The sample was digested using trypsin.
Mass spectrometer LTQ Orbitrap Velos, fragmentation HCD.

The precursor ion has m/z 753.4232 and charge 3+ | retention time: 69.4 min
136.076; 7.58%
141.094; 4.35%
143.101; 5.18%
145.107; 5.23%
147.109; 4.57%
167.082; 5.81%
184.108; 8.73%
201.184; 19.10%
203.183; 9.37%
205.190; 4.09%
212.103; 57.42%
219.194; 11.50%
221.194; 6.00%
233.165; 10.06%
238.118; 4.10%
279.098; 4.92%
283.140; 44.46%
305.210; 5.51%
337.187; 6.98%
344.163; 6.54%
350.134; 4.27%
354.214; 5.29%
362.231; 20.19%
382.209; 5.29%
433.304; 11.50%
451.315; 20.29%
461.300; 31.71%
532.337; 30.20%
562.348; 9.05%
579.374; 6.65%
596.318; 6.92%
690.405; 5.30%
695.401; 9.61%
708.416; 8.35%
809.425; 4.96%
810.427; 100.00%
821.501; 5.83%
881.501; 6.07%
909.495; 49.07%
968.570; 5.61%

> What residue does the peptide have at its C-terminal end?
It is lysine (K).

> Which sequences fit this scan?
[+304.2054]-GVAYDVPNAVFLEQK[+304.2054]
ID confidence: 0.99
Lower-ranked matches: none close

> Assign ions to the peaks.
136.076 = imm Y, 184.108 = internal PN-CO, 212.103 = internal PN, 279.098 = internal YD, 283.140 = internal PNA, 305.210 = whole tag, 350.134 = internal AYD, 362.231 = b1, 382.209 = internal VPNA, 433.304 = a2, 451.315 = y1, 461.300 = b2, 532.337 = b3, 562.348 = y2-NH3, 579.374 = y2, 690.405 = y3-H2O, 695.401 = b4, 708.416 = y3, 810.427 = b5, 821.501 = y4, 881.501 = a6, 909.495 = b6, 968.570 = y5

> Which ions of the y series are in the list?
y1, y2, y3, y4 and y5.

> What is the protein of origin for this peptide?
Lanosterol 14-alpha demethylase (Cyp51a1, Q64654, Rattus norvegicus), residues 142 to 156.

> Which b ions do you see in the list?
b1, b2, b3, b4, b5 and b6.

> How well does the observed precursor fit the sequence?
Calculated m/z: 753.4262; error: -4.0 ppm.